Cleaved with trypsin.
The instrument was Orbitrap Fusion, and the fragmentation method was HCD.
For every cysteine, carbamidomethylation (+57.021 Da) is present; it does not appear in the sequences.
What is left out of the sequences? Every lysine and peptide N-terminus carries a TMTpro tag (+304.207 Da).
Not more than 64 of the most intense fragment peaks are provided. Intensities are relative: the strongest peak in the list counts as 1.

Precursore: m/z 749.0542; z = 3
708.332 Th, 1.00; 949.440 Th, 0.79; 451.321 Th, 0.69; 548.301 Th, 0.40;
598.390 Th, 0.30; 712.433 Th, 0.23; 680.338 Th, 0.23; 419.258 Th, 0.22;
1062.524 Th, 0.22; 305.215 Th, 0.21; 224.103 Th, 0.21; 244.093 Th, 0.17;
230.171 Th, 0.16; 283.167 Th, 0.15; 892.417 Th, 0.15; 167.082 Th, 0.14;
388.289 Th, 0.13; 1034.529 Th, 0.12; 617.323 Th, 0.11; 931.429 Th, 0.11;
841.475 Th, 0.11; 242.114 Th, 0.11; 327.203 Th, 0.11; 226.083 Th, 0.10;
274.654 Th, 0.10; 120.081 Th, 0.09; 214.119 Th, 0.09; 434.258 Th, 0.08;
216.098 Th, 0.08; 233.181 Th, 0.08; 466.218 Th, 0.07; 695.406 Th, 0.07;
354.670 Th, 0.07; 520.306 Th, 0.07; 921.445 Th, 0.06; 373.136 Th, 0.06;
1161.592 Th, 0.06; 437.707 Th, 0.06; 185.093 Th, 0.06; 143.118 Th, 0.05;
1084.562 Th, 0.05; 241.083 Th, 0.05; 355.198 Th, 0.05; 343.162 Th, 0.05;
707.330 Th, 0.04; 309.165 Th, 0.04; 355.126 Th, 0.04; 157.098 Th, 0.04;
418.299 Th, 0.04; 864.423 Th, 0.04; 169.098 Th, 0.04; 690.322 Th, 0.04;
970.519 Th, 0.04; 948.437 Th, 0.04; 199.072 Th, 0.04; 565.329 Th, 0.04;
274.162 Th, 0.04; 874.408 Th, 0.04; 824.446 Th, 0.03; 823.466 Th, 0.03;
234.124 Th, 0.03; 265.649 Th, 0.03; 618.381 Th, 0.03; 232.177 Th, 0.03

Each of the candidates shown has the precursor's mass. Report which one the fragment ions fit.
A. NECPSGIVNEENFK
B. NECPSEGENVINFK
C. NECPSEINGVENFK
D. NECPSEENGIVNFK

Option A. Matches among the b and y ions: 13 for A, 7 for B, 8 for C and 7 for D.

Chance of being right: 0.99
Peak assignments:
* 120.081 = immonium F
* 157.098 = internal PS-CO
* 167.082 = internal PS-H2O
* 185.093 = internal PS
* 214.119 = internal VN
* 216.098 = internal NE-CO
* 224.103 = internal PSG-H2O
* 226.083 = internal NE-H2O
* 242.114 = internal PSG
* 244.093 = internal NE
* 305.215 = tag ion
* 327.203 = internal IVN
* 343.162 = internal VNE
* 355.126 = internal NEE-H2O
* 355.198 = internal PSGI
* 373.136 = internal NEE
* 419.258 = b1
* 451.321 = y1
* 520.306 = a2
* 548.301 = b2
* 598.390 = y2
* 680.338 = a3
* 690.322 = b3-H2O
* 695.406 = y3-NH3
* 708.332 = b3
* 712.433 = y3
* 823.466 = y4-H2O
* 824.446 = y4-NH3
* 841.475 = y4
* 864.423 = a5
* 874.408 = b5-H2O
* 892.417 = b5
* 921.445 = a6
* 931.429 = b6-H2O
* 949.440 = b6
* 970.519 = y5
* 1034.529 = a7
* 1062.524 = b7
* 1084.562 = y6
* 1161.592 = b8